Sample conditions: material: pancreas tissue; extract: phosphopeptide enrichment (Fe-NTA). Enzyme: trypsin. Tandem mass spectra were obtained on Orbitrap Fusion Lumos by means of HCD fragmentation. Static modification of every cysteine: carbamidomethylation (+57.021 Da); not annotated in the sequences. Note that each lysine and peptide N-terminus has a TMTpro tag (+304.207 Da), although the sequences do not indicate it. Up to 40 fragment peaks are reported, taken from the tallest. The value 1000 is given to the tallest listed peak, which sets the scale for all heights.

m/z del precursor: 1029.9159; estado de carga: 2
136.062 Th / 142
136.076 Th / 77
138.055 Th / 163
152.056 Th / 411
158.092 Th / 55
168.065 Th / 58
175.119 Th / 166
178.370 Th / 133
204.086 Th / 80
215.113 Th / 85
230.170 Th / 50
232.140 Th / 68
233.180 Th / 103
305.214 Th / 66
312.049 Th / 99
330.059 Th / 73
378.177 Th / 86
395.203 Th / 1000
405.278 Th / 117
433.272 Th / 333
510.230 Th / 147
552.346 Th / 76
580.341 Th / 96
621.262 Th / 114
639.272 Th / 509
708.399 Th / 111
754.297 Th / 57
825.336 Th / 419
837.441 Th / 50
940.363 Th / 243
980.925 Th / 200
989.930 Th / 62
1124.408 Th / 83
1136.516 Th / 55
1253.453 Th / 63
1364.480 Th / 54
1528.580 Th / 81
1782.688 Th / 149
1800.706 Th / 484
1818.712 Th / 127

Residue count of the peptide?
It has 14 residues.

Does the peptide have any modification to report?
Yes. To report: phosphorylation on S5.

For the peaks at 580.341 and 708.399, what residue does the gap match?
The spacing of 128.058 matches glutamine (Q), whose residue mass is 128.059.

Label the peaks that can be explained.
| m/z | ion |
|---|---|
| 175.119 | y1 |
| 232.140 | y2 |
| 395.203 | y3 |
| 510.230 | y4 |
| 639.272 | y5 |
| 754.297 | y6 |
| 825.336 | y7 |
| 940.363 | y8 |
| 433.272 | b1 |
| 580.341 | b2 |
| 708.399 | b3 |
| 837.441 | b4 |
| 158.092 | y1-NH3 |
| 215.113 | y2-NH3 |
| 378.177 | y3-NH3 |
| 621.262 | y5-H2O |
| 1124.408 | y10-H3PO4 |
| 1253.453 | y11-H3PO4 |
| 1528.580 | y13-H3PO4 |
| 1136.516 | b7-H3PO4 |
| 405.278 | a1 |
| 552.346 | a2 |
| 980.925 | parent-H3PO4++ |
| 136.076 | immonium Y |
| 305.214 | tag ion |

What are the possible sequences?
QFQES(+79.97)DDADEDYGR
Probability correct: 99%

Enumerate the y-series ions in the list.
y1, y2, y3, y4, y5, y6, y7 and y8.

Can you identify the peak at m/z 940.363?
Ion y8 is the peak at m/z 940.363: the last 8 residues (DADEDYGR), charge 1+.